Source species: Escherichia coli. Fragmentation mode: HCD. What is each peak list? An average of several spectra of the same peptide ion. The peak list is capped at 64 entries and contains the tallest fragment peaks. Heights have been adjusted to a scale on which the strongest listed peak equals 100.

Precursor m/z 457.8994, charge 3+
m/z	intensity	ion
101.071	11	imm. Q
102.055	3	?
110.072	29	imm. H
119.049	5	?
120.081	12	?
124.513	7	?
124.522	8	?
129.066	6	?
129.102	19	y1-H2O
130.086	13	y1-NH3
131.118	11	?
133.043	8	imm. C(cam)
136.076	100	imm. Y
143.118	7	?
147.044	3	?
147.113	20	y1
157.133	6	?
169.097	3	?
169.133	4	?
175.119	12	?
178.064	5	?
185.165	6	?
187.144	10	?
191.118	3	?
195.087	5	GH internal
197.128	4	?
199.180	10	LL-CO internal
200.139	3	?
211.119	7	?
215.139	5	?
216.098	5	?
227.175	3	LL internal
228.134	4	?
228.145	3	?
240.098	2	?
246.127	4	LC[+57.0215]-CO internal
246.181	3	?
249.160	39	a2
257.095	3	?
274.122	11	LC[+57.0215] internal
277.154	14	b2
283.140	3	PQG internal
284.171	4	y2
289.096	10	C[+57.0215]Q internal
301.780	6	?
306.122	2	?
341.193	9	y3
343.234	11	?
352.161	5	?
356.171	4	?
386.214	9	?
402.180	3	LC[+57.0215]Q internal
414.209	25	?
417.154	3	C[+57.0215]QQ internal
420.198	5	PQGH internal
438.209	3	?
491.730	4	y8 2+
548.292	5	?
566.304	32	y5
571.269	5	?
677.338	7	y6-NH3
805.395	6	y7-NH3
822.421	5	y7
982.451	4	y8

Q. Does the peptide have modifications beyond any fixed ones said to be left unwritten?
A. Yes, this peptide has carbamidomethylation on C4.

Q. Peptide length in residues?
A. 11 residues.

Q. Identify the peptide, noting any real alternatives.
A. YLLC[+57.0215]QQPQGHK
How sure: 99%
Next best: none in contention

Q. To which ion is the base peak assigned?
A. m/z 136.076 is assigned as imm. Y, that is, the immonium ion of tyrosine.

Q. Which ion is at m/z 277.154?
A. The peak at m/z 277.154 is assigned to b2, which represents the first 2 residues (YL), charge 1+.

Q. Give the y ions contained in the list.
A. y1, y2, y3, y5, y7 and y8.